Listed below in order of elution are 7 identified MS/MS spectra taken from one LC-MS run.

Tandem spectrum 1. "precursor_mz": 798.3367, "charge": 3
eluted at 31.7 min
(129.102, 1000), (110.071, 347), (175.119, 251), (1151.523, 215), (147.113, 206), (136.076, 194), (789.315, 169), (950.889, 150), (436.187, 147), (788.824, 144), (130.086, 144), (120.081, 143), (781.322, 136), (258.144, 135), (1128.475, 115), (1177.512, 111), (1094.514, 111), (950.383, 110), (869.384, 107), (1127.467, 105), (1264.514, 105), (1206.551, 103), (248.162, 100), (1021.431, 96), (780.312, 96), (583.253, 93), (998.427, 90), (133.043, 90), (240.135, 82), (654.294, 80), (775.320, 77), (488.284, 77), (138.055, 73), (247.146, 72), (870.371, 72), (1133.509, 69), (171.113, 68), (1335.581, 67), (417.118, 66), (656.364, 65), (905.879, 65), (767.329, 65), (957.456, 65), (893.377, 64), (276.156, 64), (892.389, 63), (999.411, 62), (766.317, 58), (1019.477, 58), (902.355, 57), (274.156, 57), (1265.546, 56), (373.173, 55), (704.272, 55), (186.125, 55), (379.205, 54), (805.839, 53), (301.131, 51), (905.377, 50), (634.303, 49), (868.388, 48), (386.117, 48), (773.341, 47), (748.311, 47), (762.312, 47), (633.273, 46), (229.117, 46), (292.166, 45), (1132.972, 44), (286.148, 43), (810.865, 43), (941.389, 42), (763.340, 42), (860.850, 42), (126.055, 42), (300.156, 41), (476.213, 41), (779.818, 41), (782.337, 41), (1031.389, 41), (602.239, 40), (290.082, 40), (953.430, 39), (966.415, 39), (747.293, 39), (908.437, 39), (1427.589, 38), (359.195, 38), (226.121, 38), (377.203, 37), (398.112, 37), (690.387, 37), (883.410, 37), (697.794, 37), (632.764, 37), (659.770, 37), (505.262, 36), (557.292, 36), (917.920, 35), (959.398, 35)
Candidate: KYSNPTNC[Carbamidomethyl]YHEESQAFC[Carbamidomethyl]EK as its M+1 isotope, very strong
Peak labels: 147.113 is y1, 276.156 is y2, 436.187 is y3, 583.253 is y4, 654.294 is y5, 869.384 is y7, 998.427 is y8, 1127.467 is y9, 1264.514 is y10, 632.764 is y10 2+, 1427.589 is y11, 950.383 is y15 2+, 292.166 is b2, 379.205 is b3, 1128.475 is b9, 1265.546 is b10, 633.273 is b10 2+, 697.794 is b11 2+, 762.312 is b12 2+, 805.839 is b13 2+, 905.377 is b15 2+, 129.102 is y1-H2O, 130.086 is y1-NH3, 258.144 is y2-H2O, 941.389 is y15-H2O 2+, 274.156 is b2-H2O, 476.213 is b4-NH3, 860.850 is b14-H2O 2+, 110.071 is Imm-H, 120.081 is Imm-F, 133.043 is Imm-C(cam), 136.076 is Imm-Y, 905.879 is b15 2+ iso1, 950.889 is y15 2+ iso1

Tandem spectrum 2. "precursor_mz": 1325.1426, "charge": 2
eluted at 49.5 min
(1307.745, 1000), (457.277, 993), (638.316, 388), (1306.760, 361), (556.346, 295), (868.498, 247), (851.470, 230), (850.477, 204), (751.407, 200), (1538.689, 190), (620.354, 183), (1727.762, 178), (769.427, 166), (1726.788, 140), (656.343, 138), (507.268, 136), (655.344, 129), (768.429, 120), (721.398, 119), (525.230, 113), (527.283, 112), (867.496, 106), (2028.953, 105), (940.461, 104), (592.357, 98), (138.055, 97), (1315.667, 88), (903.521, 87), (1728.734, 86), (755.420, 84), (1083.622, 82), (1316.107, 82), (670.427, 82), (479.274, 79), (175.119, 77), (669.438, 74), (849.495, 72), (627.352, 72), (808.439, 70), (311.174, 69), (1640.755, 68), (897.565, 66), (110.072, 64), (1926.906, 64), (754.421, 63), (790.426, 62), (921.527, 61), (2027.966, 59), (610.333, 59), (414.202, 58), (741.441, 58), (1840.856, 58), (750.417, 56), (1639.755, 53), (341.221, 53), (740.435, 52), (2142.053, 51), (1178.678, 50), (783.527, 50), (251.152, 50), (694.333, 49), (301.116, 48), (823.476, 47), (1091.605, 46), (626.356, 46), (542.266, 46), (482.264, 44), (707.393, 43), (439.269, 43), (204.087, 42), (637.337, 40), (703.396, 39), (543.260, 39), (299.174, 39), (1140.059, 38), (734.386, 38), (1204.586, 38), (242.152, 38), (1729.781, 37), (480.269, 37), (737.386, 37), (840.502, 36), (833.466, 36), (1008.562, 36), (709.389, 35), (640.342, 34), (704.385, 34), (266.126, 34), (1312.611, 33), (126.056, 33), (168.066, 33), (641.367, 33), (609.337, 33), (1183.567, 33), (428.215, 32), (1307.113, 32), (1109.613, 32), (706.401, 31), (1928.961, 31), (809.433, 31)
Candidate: LQGAHLTSISTPEEQDFVNNQYR as its M+2 isotope, very strong
Peak labels: 175.119 is y1, 694.333 is y5, 940.461 is y7, 1183.567 is y9, 1312.611 is y10, 1538.689 is y12, 1639.755 is y13, 1726.788 is y14, 1926.906 is y16, 2027.966 is y17, 242.152 is b2, 299.174 is b3, 507.268 is b5, 620.354 is b6, 721.398 is b7, 808.439 is b8, 921.527 is b9, 1008.562 is b10, 1109.613 is b11, 703.396 is b7-H2O, 704.385 is b7-NH3, 790.426 is b8-H2O, 903.521 is b9-H2O, 1091.605 is b11-H2O, 479.274 is a5, 1315.667 is parent-NH3 2+, 110.072 is Imm-H, 1640.755 is y13 iso1, 2028.953 is y17 iso1

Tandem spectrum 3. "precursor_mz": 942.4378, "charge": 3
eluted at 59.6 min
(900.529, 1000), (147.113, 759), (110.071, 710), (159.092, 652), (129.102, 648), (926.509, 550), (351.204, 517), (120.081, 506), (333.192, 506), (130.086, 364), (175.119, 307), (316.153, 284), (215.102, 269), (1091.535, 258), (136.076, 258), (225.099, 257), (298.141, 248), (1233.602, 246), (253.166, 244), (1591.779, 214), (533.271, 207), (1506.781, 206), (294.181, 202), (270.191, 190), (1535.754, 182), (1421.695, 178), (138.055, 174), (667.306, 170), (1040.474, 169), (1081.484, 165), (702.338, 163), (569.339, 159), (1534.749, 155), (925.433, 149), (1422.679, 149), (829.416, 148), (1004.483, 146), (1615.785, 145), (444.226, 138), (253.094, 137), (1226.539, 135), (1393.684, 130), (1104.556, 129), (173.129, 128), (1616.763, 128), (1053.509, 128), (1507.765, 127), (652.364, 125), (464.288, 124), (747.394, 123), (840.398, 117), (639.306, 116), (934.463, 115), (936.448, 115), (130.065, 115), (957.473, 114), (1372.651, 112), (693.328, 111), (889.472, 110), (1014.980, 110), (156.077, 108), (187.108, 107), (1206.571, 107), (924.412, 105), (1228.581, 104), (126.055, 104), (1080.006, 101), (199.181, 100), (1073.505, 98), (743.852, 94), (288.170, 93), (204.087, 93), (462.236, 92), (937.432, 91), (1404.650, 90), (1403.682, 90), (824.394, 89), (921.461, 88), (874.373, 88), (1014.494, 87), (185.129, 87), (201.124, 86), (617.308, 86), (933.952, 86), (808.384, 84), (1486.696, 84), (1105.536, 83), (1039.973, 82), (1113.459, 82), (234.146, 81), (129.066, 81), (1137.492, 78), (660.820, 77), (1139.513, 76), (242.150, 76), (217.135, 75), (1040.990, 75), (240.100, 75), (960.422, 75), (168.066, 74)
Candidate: VDTVN[Deamidated]HMADELINSGHSDAATIAEWK, strong
Peak labels: 147.113 is y1, 333.192 is y2, 462.236 is y3, 533.271 is y4, 747.394 is y6, 889.472 is y8, 1091.535 is y10, 1228.581 is y11, 1372.651 is y13, 1486.696 is y14, 743.852 is y14 2+, 921.461 is y17 2+, 1014.494 is y19 2+, 1080.006 is y20 2+, 215.102 is b2, 316.153 is b3, 667.306 is b6, 1113.459 is b10, 1226.539 is b11, 1039.973 is b20 2+, 129.102 is y1-H2O, 130.086 is y1-NH3, 444.226 is y3-H2O, 1139.513 is y21-H2O 2+, 298.141 is b3-H2O, 960.422 is b18-NH3 2+, 1081.484 is b21-H2O 2+, 187.108 is a2, 639.306 is a6, 936.448 is parent-H2O 3+, 110.071 is Imm-H, 159.092 is Imm-W, 1040.474 is b20 2+ iso1

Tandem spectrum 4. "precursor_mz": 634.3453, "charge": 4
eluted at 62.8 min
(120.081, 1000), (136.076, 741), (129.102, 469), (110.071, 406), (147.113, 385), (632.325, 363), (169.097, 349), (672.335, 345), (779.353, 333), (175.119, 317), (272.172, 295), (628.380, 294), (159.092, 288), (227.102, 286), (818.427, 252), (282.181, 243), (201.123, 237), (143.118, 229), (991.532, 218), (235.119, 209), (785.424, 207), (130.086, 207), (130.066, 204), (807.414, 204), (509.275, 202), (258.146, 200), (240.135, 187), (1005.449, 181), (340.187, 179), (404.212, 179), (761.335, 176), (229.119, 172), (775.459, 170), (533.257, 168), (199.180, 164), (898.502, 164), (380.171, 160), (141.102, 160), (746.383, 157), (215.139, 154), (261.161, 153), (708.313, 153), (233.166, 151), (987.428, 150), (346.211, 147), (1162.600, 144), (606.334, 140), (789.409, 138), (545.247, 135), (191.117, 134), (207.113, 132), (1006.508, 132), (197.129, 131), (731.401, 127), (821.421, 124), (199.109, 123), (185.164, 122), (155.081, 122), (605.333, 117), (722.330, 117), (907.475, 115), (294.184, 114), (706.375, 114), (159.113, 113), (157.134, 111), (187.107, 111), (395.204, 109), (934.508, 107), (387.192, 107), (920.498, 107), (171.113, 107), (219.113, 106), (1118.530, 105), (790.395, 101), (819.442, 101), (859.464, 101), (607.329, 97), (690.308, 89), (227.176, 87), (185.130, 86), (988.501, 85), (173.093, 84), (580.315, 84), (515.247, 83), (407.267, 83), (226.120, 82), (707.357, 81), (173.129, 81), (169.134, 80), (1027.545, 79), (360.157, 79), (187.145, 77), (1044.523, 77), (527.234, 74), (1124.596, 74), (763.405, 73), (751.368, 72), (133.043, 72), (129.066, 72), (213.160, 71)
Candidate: AVGHINNTIAPALVSSGLSVVEQEK as its M+1 isotope, very strong
Peak labels: 147.113 is y1, 404.212 is y3, 533.257 is y4, 632.325 is y5, 731.401 is y6, 818.427 is y7, 1162.600 is y11, 171.113 is b2, 807.414 is b8, 920.498 is b9, 991.532 is b10, 580.315 is b12 2+, 129.102 is y1-H2O, 130.086 is y1-NH3, 258.146 is y2-H2O, 130.066 is y2-NH3 2+, 387.192 is y3-NH3, 515.247 is y4-H2O, 763.405 is y15-NH3 2+, 789.409 is b8-H2O, 790.395 is b8-NH3, 395.204 is b8-H2O 2+, 143.118 is a2, 240.135 is APA internal, 282.181 is IAP internal, 110.071 is Imm-H

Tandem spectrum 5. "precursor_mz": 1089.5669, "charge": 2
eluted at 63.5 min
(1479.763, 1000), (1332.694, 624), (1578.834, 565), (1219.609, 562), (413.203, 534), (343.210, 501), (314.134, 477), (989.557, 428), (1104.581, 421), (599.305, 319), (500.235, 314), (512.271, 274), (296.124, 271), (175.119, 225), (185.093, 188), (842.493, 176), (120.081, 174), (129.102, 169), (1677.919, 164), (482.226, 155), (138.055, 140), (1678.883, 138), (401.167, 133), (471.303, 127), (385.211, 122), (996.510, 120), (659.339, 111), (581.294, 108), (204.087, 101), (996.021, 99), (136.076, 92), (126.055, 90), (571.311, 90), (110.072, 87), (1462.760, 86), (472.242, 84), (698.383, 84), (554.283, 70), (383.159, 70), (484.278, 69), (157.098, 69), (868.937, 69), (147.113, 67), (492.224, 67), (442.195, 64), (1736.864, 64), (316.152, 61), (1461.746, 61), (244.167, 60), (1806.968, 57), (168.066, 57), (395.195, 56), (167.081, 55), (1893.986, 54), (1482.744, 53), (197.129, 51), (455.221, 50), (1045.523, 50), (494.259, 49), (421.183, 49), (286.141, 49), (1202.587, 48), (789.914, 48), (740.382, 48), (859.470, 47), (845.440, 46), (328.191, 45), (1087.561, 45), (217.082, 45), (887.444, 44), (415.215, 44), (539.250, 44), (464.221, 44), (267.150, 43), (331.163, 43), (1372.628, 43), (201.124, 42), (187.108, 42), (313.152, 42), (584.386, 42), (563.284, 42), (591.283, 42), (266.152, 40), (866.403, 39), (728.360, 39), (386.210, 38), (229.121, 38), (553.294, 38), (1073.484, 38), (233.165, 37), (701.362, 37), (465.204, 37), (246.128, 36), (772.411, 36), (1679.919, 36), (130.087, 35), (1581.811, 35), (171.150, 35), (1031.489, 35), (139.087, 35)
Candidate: VSPSEVVFLDDFGSNLKPAR as its M+1 isotope, very strong
Peak labels: 175.119 is y1, 343.210 is y3, 471.303 is y4, 584.386 is y5, 842.493 is y8, 989.557 is y9, 1104.581 is y10, 1219.609 is y11, 1332.694 is y12, 1479.763 is y13, 740.382 is y13 2+, 1578.834 is y14, 789.914 is y14 2+, 1677.919 is y15, 1893.986 is y17, 996.021 is y18 2+, 187.108 is b2, 500.235 is b5, 599.305 is b6, 698.383 is b7, 845.440 is b8, 1087.561 is y10-NH3, 1202.587 is y11-NH3, 1461.746 is y13-H2O, 266.152 is b3-H2O, 482.226 is b5-H2O, 581.294 is b6-H2O, 472.242 is a5, 571.311 is a6, 157.098 is SP-CO internal, 167.081 is SP-H2O internal, 185.093 is SP internal, 201.124 is EV-CO internal, 217.082 is SE internal, 229.121 is EV internal, 296.124 is PSE-H2O internal, 314.134 is PSE internal, 316.152 is SEV internal, 401.167 is SPSE internal, 413.203 is PSEV internal, 512.271 is PSEVV internal, 659.339 is PSEVVF internal, 120.081 is Imm-F, 1462.760 is y13-H2O iso1

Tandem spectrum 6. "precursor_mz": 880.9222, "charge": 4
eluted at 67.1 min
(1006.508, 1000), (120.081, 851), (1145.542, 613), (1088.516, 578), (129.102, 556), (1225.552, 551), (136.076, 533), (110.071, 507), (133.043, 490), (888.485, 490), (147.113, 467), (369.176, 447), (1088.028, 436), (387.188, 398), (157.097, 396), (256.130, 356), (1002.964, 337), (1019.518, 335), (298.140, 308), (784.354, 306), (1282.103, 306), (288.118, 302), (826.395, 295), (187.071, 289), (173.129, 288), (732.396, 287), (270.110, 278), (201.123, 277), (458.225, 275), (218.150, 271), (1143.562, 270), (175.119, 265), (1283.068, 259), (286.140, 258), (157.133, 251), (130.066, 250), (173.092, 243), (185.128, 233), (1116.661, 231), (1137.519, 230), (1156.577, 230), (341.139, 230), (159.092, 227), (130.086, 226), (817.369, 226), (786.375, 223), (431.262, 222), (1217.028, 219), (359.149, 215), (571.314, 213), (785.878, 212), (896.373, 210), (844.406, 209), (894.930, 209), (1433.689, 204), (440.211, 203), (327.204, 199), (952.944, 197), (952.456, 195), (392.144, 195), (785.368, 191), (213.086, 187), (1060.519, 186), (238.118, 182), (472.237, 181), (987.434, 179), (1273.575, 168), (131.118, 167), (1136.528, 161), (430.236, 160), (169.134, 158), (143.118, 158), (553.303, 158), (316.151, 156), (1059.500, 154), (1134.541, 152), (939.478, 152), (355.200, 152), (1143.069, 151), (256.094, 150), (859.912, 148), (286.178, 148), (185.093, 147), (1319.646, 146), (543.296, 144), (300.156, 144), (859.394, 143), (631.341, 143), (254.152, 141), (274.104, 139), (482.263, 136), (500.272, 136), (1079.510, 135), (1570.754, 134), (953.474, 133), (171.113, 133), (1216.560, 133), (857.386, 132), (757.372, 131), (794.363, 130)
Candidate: VGETALADSILC[Carbamidomethyl]DGLTDAFHNYHMGVTAENVAK as its M+1 isotope, very strong
Peak labels: 147.113 is y1, 218.150 is y2, 431.262 is y4, 631.341 is y6, 732.396 is y7, 888.485 is y9, 1019.518 is y10, 1156.577 is y11, 1319.646 is y12, 1433.689 is y13, 1570.754 is y14, 785.878 is y14 2+, 859.394 is y15 2+, 894.930 is y16 2+, 952.456 is y17 2+, 1002.964 is y18 2+, 1059.500 is y19 2+, 1088.028 is y20 2+, 1145.542 is y21 2+, 1225.552 is y22 2+, 817.369 is y22 3+, 1282.103 is y23 2+, 157.097 is b2, 286.140 is b3, 387.188 is b4, 458.225 is b5, 571.314 is b6, 757.372 is b8, 844.406 is b9, 130.086 is y1-NH3, 201.123 is y2-NH3, 1079.510 is y20-NH3 2+, 1136.528 is y21-H2O 2+, 1216.560 is y22-H2O 2+, 1217.028 is y22-NH3 2+, 1273.575 is y23-NH3 2+, 369.176 is b4-H2O, 440.211 is b5-H2O, 553.303 is b6-H2O, 826.395 is b9-H2O, 939.478 is b10-H2O, 129.102 is a2, 143.118 is GL-CO internal, 157.133 is AL-CO internal, 171.113 is GL internal, 173.092 is TA internal, 185.128 is AL internal, 187.071 is GE internal, 256.094 is ADS-H2O internal, 270.110 is GET-H2O internal, 274.104 is ADS internal, 286.178 is TAL internal, 288.118 is GET internal, 298.140 is DSI-H2O internal, 300.156 is LAD internal, 316.151 is DSI internal, 110.071 is Imm-H, 120.081 is Imm-F, 133.043 is Imm-C(cam), 136.076 is Imm-Y, 786.375 is y14 2+ iso1

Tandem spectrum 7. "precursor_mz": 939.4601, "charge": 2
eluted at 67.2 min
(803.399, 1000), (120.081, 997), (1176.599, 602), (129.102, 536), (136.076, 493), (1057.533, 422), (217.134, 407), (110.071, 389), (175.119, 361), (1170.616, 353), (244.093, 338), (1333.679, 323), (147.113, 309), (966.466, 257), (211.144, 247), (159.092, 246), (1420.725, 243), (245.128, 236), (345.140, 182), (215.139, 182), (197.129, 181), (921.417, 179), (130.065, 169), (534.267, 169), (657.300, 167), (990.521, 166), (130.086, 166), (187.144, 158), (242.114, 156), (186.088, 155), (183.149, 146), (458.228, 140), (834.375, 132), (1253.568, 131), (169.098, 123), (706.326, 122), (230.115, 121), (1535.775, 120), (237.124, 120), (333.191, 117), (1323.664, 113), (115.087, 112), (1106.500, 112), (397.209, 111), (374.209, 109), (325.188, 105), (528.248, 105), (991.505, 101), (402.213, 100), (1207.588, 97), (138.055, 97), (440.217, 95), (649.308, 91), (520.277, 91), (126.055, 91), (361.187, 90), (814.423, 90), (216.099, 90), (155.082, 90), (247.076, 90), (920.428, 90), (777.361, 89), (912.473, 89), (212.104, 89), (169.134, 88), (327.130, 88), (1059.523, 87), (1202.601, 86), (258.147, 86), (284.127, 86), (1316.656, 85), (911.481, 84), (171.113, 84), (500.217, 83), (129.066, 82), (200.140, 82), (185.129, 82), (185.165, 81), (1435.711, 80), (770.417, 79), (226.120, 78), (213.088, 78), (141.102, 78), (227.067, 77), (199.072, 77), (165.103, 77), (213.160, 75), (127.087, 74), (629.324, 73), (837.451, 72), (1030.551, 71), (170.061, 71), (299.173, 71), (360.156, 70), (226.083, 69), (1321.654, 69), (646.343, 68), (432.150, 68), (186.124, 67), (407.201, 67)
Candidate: LTQDPFPLYPGELMEK, strong
Peak labels: 147.113 is y1, 407.201 is y3, 520.277 is y4, 803.399 is y7, 966.466 is y8, 1176.599 is y10, 1323.664 is y11, 1420.725 is y12, 1535.775 is y13, 215.139 is b2, 458.228 is b4, 912.473 is b8, 129.102 is y1-H2O, 130.086 is y1-NH3, 258.147 is y2-H2O, 197.129 is b2-H2O, 325.188 is b3-H2O, 440.217 is b4-H2O, 1057.533 is b9-H2O, 187.144 is a2, 284.127 is PGE internal, 327.130 is TQD-H2O internal, 345.140 is TQD internal, 360.156 is DPF internal, 374.209 is PLY internal, 397.209 is PGEL internal, 528.248 is PGELM internal, 120.081 is Imm-F, 136.076 is Imm-Y

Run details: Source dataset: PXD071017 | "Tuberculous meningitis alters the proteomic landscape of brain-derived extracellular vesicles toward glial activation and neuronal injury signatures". Biological source: Oryctolagus cuniculus. Recorded for this sample: material: brain-derived extracellular vesicles. The peptides result from digestion with trypsin. Which instrument? Orbitrap Exploris 240.